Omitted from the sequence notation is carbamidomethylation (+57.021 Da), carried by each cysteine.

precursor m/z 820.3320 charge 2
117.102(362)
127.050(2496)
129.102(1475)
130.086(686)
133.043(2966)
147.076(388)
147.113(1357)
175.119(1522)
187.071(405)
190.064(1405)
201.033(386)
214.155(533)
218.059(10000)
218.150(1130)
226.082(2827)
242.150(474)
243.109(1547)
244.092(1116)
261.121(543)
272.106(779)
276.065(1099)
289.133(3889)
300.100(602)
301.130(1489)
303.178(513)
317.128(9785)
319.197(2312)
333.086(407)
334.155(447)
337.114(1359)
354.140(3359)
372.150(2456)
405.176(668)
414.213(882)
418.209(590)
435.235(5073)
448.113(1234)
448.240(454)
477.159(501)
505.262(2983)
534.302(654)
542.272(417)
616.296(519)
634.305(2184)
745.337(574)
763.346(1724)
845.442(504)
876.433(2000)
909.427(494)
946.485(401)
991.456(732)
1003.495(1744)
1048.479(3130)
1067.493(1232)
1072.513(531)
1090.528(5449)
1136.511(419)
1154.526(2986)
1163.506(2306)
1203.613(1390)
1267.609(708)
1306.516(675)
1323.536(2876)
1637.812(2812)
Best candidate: CGVCDGDLEEGETAK (confident)
Modifications: only the fixed ones
Chemical formula: C63H102N18O29S2
Error: -0.4 ppm
Share of listed intensity explained: 54%
Bond coverage: 13 of 14
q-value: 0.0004
From protein: SFRICE_014130 (LOC118280960, A0A2H1WE80)
Organism: Spodoptera frugiperda
Stretches of unproven order: C1-G2
Labelled peaks: 218.059 b2 | 317.128 b3 | 289.133 a3 | 1048.479 y10 | 505.262 y5 | 133.043 a1 | 1323.536 y12 | 319.197 y3 | 1163.506 y11 | 634.305 y6 | 876.433 y8 | 763.346 y7 | 129.102 y1-H2O | 190.064 a2 | 147.113 y1 | 448.113 int(CDGD) | 218.150 y2 | 276.065 int(CD) | 991.456 y9 | 130.086 y1-NH3 | 1306.516 y12-NH3 | 745.337 y7-H2O | 616.296 y6-H2O | 477.159 b4 | 448.240 y4 | 333.086 int(CDG) | 187.071 int(EG)

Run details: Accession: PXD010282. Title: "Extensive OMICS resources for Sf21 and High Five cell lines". Organisms in this study: Spodoptera frugiperda and Trichoplusia ni. Cleaved with trypsin. Fragments with a clear isotope pattern were recalculated as singly charged ions.